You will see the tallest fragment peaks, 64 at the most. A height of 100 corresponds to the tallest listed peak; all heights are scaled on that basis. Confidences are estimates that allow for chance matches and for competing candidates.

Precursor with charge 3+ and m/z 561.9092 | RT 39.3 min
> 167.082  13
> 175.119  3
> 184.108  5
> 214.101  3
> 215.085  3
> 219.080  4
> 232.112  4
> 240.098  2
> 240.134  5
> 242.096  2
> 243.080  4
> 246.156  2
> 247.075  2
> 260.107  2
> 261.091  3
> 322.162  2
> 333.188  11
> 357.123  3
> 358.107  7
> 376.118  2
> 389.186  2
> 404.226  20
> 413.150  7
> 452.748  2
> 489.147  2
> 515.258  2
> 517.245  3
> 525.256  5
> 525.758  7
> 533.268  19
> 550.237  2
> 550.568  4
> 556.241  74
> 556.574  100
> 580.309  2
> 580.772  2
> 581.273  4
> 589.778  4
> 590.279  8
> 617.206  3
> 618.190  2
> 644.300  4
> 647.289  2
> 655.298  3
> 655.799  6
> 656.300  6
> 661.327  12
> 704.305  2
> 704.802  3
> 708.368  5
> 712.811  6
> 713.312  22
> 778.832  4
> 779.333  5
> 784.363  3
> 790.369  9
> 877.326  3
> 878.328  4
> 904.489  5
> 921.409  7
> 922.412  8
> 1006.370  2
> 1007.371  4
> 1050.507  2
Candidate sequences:
#1 QMDMEKMEQEASAR (99%)
Mods: none
Formula: C65H110N20O26S3
Monoisotopic mass: 1682.7062 Da
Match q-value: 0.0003
Neutral mass: 1682.706 Da
Order taken from the database: Q1-M2
Peak identities: [(404.226, "y4"), (533.268, "y5"), (661.327, "y6"), (333.188, "y3"), (790.369, "y7"), (922.412, "y8 iso1"), (921.409, "y8"), (358.107, "b3-NH3"), (712.811, "y12^2"), (525.256, "y9^2"), (589.778, "y10^2"), (243.080, "b2-NH3"), (232.112, "a2"), (644.300, "y6-NH3"), (219.080, "internal-MD-CO"), (617.206, "b5-H2O"), (175.119, "y1"), (517.245, "internal-KMEQ"), (357.123, "b3-H2O"), (655.298, "y11^2"), (261.091, "internal-ME"), (877.326, "b7-NH3"), (1006.370, "b8-NH3"), (247.075, "internal-MD"), (246.156, "y2"), (260.107, "b2"), (322.162, "y6-H2O^2"), (242.096, "b2-H2O"), (489.147, "b4-NH3"), (580.772, "y10-H2O^2"), (389.186, "internal-MEK"), (618.190, "b5-NH3"), (704.305, "y12-NH3^2"), (515.258, "y5-H2O"), (376.118, "internal-DME")]

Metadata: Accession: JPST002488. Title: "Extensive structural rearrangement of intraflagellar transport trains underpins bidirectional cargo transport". The sample was obtained from Chlamydomonas reinhardtii. Recorded for this sample: strain: CC-4422 (dhc1b-3, mt+); genotype: dhc1b-3 temperature-sensitive dynein-2 heavy chain mutant; material: cilia; treatment: 34 °C for 10 hours, in situ DSSO cross-linking; medium: Tris-acetate-phosphate (TAP); extract: DSSO cross-linked peptides, size exclusion chromatography fraction; fraction: SEC B12. Protease: trypsin. Acquired on Orbitrap Eclipse.